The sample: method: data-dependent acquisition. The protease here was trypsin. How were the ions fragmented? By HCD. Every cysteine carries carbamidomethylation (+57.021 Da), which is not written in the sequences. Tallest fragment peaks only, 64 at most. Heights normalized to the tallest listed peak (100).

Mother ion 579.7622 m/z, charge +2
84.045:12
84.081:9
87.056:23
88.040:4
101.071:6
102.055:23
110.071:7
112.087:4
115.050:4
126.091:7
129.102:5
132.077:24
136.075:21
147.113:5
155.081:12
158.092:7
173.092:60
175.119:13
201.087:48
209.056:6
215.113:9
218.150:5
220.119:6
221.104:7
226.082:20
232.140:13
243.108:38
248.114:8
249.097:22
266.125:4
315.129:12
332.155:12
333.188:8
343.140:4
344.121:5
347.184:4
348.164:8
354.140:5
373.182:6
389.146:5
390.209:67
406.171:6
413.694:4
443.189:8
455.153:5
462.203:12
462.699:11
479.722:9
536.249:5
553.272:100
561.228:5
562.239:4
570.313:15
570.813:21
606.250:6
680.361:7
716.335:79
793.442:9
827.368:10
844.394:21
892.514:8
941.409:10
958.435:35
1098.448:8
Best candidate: AENQYYGTGR, probability 0.99
Molecular formula: C49H71N15O18 | Intensity explained: 69% | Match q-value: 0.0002 | Precursor neutral mass: 1157.510 Da
Matched peaks: {"y_1+": 175.119, "y_2+": 232.140, "y_3+": 333.188, "y_4+": 390.209, "y_5+": 553.272, "y_6+": 716.335, "y_7+": 844.394, "y_8+": 958.435, "y_8++": 479.722, "b_2+": 201.087, "b_3+": 315.129, "b_4+": 443.189, "b_5+": 606.250, "y_1-NH3+": 158.092, "y_2-NH3+": 215.113, "y_4-NH3+": 373.182, "y_5-NH3+": 536.249, "y_7-NH3+": 827.368, "y_7-H2O++": 413.694, "y_8-NH3+": 941.409, "a_2+": 173.092, "internal NQ": 243.108, "internal NQY": 406.171, "E-H2O immonium": 84.045, "N immonium": 87.056, "Q immonium": 101.071, "E immonium": 102.055, "R-NH3 immonium": 112.087, "Y immonium": 136.075}